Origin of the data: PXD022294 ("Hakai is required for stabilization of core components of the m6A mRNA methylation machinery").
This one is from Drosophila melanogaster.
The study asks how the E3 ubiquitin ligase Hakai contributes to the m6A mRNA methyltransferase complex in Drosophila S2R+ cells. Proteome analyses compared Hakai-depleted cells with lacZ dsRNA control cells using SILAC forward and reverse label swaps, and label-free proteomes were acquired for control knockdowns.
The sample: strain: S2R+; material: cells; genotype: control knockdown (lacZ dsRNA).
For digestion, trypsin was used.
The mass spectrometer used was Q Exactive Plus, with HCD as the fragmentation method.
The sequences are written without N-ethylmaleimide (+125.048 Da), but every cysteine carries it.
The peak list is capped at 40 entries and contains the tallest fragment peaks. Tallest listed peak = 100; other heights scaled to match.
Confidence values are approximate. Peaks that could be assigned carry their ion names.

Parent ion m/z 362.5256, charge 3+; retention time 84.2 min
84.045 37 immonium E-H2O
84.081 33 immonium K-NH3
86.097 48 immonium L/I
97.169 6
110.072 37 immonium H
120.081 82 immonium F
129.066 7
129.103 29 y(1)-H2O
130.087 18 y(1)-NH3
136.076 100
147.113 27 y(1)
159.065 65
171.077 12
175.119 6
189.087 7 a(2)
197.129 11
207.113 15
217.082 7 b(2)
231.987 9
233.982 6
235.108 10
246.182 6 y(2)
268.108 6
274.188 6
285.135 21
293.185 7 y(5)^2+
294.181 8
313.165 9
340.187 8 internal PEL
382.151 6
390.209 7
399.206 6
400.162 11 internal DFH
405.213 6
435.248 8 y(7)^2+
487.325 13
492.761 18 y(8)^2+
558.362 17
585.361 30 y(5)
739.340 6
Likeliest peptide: TDFHPELVK (prob. 99%)
PTMs: none; Theoretical neutral mass: 1084.5553 Da; Intensity explained: 54%; Bond coverage: 5 of 8; Source protein: Filamin-A (cher, Q9VEN1); Species: Drosophila melanogaster; Neutral mass: 1084.555 Da; Residues whose order the peaks leave open: F3-H4, P5-L7